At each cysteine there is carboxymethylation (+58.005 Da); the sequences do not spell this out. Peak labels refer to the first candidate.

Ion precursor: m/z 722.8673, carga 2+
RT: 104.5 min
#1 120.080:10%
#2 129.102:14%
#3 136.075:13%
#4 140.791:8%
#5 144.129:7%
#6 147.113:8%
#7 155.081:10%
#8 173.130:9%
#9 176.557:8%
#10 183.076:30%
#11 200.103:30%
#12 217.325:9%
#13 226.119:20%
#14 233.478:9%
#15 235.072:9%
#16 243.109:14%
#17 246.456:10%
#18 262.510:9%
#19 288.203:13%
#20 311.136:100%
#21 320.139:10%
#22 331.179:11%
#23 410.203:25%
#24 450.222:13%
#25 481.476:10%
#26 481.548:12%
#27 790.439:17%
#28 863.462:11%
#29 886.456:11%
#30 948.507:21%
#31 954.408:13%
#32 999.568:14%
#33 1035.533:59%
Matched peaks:
ion	m/z
y1 +K	147.11
y4 +DTS	450.22
y7 +LNL	790.44
y9 +SA	948.51
y10 +S	1035.53
b2 +[Formyl]-GP	183.08
b3 +Q	311.14
b4 +V	410.20
y1-H2O	129.10
a2	155.08
internal PQ	226.12
Matches:
1. [Formyl]-GPQVSSALNLDTSK (prob. 85%)
Modified residues: formylation on the N-terminus
Formula: C60H101N17O24
Calculated monoisotopic mass: 1443.7205 Da
Error: -0.3 ppm
Intensity explained: 56%
Bonds covered: 7 of 13
Species: Homo sapiens
Observed mass: 1443.720 Da
Residues the ladder does not order: G1-P2, S6-A7, L8-L10, D11-S13

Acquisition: The sample under study is from Homo sapiens. Recorded for this sample: material: immortalized podocytes, streptavidin pulldown. Digestion was done with trypsin. The instrument was Orbitrap Fusion.